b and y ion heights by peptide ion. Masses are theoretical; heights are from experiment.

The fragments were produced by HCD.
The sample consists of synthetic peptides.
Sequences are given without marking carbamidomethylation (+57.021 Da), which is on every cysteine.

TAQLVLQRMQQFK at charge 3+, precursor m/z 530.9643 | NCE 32
147.113[15] y_1
173.092[42] b_2
294.181[18] y_2
301.151[18] b_3
414.235[4] b_4
419.224[5] y_6^2
422.240[9] y_3
483.253[17] y_7^2
539.795[55] y_8^2
550.298[1] y_4
589.329[76] y_9^2
645.871[100] y_10^2
649.356[1] b_11^2
681.339[7] y_5
709.900[90] y_11^2
745.419[28] y_12^2
837.440[6] y_6
965.499[12] y_7
1078.583[19] y_8
1177.651[11] y_9
1290.735[1] y_10

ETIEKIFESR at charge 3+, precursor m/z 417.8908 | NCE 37
175.119[24] y_1
231.098[2] b_2
262.151[85] y_2
269.635[1] y_4^2
326.177[4] y_5^2
390.224[11] y_6^2
391.194[49] y_3
454.745[2] y_7^2
538.262[100] y_4
651.346[63] y_5
779.441[15] y_6
908.484[10] y_7

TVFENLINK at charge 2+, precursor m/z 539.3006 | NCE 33
147.113[9] y_1
201.123[45] b_2
261.156[35] y_2
348.192[2] b_3
374.240[18] y_3
439.243[3] y_7^2
487.324[8] y_4
601.367[26] y_5
704.361[1] b_6
730.409[24] y_6
877.478[100] y_7
976.546[2] y_8

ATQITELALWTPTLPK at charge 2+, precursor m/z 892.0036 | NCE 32
147.113[10] y_1
173.092[4] b_2
244.166[100] y_2
301.151[31] b_3
357.250[10] y_3
414.235[11] b_4
458.297[2] y_4
515.282[7] b_5
555.350[78] y_5
644.325[8] b_6
656.398[39] y_6
757.409[10] b_7
828.446[19] b_8
842.477[35] y_7
941.530[8] b_9
955.561[32] y_8
1026.598[37] y_9
1127.609[4] b_10
1139.682[21] y_10
1228.657[3] b_11
1268.725[14] y_11
1369.773[32] y_12
1482.857[7] y_13

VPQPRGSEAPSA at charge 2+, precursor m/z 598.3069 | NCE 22
177.087[1] y_2
197.128[8] b_2
274.140[80] y_3
325.187[11] b_3
345.177[8] y_4
461.741[11] b_9^2
500.246[8] y_10^2
510.267[19] b_10^2
548.773[100] y_11^2
553.783[39] b_11^2
851.437[7] b_8
871.427[20] y_9
922.474[63] b_9
999.485[9] y_10
1096.538[2] y_11

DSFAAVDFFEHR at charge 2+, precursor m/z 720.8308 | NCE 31
175.119[14] y_1
203.066[11] b_2
312.178[28] y_2
350.135[43] b_3
421.172[48] b_4
425.696[3] y_6^2
441.220[12] y_3
475.230[8] y_7^2
492.209[33] b_5
510.749[14] y_8^2
546.267[21] y_9^2
588.289[19] y_4
591.277[6] b_6
619.801[14] y_10^2
663.317[4] y_11^2
706.304[2] b_7
735.357[45] y_5
850.384[100] y_6
949.453[81] y_7
1020.490[91] y_8
1091.527[50] y_9
1238.595[5] y_10

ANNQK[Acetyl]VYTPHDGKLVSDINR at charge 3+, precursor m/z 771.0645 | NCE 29
175.119[3] y_1
186.087[17] b_2
289.162[2] y_2
300.130[8] b_3
402.246[14] y_3
428.189[11] b_4
501.291[3] y_9^2
517.273[2] y_4
598.294[14] b_5
604.305[20] y_5
627.333[32] y_11^2
675.860[100] y_12^2
697.363[6] b_6
703.373[20] y_6
726.384[33] y_13^2
807.915[67] y_14^2
816.457[18] y_7
857.450[68] y_15^2
942.502[43] y_16^2
1001.574[22] y_9
1006.532[10] y_17^2
1063.553[8] y_18^2
1116.601[16] y_10
1253.660[2] y_11
1350.712[18] y_12